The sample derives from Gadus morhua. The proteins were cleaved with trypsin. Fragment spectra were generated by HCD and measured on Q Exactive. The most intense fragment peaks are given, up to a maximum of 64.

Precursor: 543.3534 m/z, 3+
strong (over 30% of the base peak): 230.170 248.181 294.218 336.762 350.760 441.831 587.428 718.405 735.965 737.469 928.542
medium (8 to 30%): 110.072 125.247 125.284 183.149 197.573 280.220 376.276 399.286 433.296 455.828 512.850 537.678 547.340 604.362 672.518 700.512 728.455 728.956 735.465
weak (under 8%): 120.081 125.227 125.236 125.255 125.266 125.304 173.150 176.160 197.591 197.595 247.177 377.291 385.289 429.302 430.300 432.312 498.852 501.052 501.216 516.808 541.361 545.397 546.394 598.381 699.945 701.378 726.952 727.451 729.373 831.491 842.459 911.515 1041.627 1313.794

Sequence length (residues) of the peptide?
9 amino acid residues.

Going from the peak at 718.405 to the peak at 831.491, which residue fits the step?
A difference of 113.086 is observed; it matches leucine or isoleucine (L/I), residue mass 113.084.

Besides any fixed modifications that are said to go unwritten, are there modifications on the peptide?
Yes. On the peptide: a TMT 6/10/11-plex tag on the N-terminus, a TMT 6/10/11-plex tag on K1 and a TMT 6/10/11-plex tag on K9.

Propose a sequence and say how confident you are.
[+229.1629]-K[+229.1629]IPINGNGK[+229.1629]
Estimated probability: 99%

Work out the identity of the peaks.
cleaved tag (230.170), b1²⁺ (294.218), b2²⁺ (350.760), y1 (376.276), b3²⁺ (399.286), y2 (433.296), b4²⁺ (455.828), b5²⁺ (512.850), precursor-NH3³⁺ (537.678), b6²⁺ (541.361), y3 (547.340), b1 (587.428), b7²⁺ (598.381), y4 (604.362), a2 (672.518), b2 (700.512), y5-NH3 (701.378), y5 (718.405), y6 (831.491), y7-NH3 (911.515), y7 (928.542), y8 (1041.627)

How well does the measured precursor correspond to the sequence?
With a calculated m/z of 543.3536, the error comes to -0.4 ppm.

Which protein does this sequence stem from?
Glutathione S-transferase (A0A8C5BB80), residues 203 to 211 (other genes whose proteins hold it: 7).

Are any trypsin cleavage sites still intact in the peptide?
1, after K1.

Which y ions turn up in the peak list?
y1, y2, y3, y4, y5, y6, y7 and y8.